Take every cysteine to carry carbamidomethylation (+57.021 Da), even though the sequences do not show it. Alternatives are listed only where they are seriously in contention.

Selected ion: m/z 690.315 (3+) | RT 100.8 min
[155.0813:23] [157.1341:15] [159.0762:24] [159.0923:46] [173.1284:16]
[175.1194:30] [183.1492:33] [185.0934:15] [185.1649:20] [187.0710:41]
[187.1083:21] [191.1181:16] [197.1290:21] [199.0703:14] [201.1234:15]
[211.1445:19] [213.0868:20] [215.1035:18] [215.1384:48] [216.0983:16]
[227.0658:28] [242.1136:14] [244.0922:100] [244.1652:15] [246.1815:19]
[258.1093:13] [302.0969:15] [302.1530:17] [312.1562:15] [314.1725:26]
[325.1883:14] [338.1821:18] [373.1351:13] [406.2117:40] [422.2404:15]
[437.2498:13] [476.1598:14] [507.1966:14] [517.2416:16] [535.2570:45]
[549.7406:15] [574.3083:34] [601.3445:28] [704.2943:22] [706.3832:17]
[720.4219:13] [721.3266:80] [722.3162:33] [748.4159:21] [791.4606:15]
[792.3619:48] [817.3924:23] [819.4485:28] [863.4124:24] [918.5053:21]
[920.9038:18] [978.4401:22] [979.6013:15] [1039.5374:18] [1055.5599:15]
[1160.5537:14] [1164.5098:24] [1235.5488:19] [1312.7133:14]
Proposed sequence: ELSYNNIADADAAWECVK
Confidence: 99%
Modified residues: only the fixed ones
Cleavages seen: 9 of 17
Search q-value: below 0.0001
Protein: Bifunctional purine biosynthesis protein PurH (purH, Q1LRB3)
Taxon: Cupriavidus metallidurans
Measured neutral mass: 2067.923 Da
Residues whose order the peaks leave open: E1-N6, D9-A10, A13-W14, V17-K18
Annotated peaks:
- 246.1815: y2
- 406.2117: y3
- 535.2570: y4
- 792.3619: y6
- 863.4124: y7
- 978.4401: y8
- 1164.5098: y10
- 1235.5488: y11
- 721.3266: b6
- 517.2416: y4-H2O
- 312.1562: b3-H2O
- 704.2943: b6-NH3
- 817.3924: b7-NH3
- 215.1384: a2
- 258.1093: internal ADA
- 373.1351: internal ADAD
- 476.1598: internal WEC
- 159.0923: immonium W

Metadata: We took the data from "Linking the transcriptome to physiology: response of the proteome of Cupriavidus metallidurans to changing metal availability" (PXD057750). Sample: Cupriavidus metallidurans CH34. Conditions of this sample: medium: Tris-buffered mineral salt medium with sodium gluconate. Protein digestion was performed with trypsin. Instrument: Orbitrap Exploris 480, HCD.